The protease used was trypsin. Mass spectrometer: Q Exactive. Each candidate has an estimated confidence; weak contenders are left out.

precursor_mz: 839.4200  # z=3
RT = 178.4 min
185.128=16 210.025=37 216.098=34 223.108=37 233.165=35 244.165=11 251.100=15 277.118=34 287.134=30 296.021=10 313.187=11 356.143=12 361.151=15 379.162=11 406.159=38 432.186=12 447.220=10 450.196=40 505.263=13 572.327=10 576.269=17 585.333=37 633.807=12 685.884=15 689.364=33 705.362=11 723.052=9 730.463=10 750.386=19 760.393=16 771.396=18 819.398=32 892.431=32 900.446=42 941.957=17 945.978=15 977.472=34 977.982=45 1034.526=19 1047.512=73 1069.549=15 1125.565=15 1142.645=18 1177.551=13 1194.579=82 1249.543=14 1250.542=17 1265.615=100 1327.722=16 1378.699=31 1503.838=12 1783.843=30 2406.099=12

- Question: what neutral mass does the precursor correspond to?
  M = (m/z − 1.00728) × 3 = 2515.238 Da.

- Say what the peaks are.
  [(1265.62, "y11"), (1194.58, "y10"), (1047.51, "y9"), (977.98, "y17^2 isotope"), (900.45, "y8"), (450.20, "b4"), (406.16, "int. FEE"), (585.33, "y5"), (223.11, "a2"), (977.47, "y17^2"), (216.10, "int. SQ"), (277.12, "int. FE"), (892.43, "y15^2"), (1378.70, "y12"), (287.13, "int. SQA"), (1783.84, "y15"), (771.40, "y7"), (941.96, "y16^2"), (185.13, "int. AI"), (361.15, "b3-H2O"), (1069.55, "y19^2"), (251.10, "b2"), (1177.55, "y10-NH3"), (432.19, "b4-H2O"), (313.19, "int. QAI"), (379.16, "b3"), (447.22, "int. AVFE")]

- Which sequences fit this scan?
  YSQAIAVFEEIAFFEADHSTLK - 99%

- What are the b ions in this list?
  b2, b3 and b4.

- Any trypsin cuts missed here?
  No missed cleavages.